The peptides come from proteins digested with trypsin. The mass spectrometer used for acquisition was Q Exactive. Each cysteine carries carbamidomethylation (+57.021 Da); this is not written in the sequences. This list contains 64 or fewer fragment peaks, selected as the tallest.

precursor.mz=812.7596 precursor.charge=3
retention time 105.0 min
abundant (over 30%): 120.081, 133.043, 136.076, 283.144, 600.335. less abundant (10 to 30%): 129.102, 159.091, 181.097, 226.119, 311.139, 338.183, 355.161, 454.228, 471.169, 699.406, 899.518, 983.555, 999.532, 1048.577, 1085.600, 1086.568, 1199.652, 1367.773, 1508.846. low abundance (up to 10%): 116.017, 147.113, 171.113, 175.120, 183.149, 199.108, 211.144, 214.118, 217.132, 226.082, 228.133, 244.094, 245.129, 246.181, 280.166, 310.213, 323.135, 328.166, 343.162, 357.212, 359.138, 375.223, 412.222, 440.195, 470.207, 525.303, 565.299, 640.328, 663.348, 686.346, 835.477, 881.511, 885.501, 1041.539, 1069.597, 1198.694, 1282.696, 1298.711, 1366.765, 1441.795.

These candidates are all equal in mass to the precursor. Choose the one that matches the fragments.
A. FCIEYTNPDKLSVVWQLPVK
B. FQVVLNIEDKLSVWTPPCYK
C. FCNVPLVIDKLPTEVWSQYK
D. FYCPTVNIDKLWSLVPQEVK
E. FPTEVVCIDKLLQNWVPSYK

D, peptide FYCPTVNIDKLWSLVPQEVK. b and y ions that find a matching peak: 2 for A, 2 for B, 1 for C, 11 for D and 3 for E.

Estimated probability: 0.99
Matched peaks: y5 = 600.335 | a2 = 283.144 | immonium C(cam) = 133.043 | immonium F = 120.081 | immonium Y = 136.076 | b2 = 311.139 | b3 = 471.169 | PQE internal = 355.161 | y9 = 1085.600 | y17^2 = 983.555 | VPQE internal = 454.228 | y8 = 899.518 | PQ internal = 226.119 | y1-H2O = 129.102 | immonium W = 159.091 | PT-H2O internal = 181.097 | y6 = 699.406 | PTVNI internal = 525.303 | y8-H2O = 881.511 | NID internal = 343.162 | PTVNID internal = 640.328 | y1 = 147.113 | y3 = 375.223 | NI internal = 228.133 | y3-H2O = 357.212 | LVP internal = 310.213 | y2 = 246.181 | y12 = 1441.795 | VN internal = 214.118 | PT internal = 199.108 | CPT internal = 359.138 | PTVN internal = 412.222 | PT-CO internal = 171.113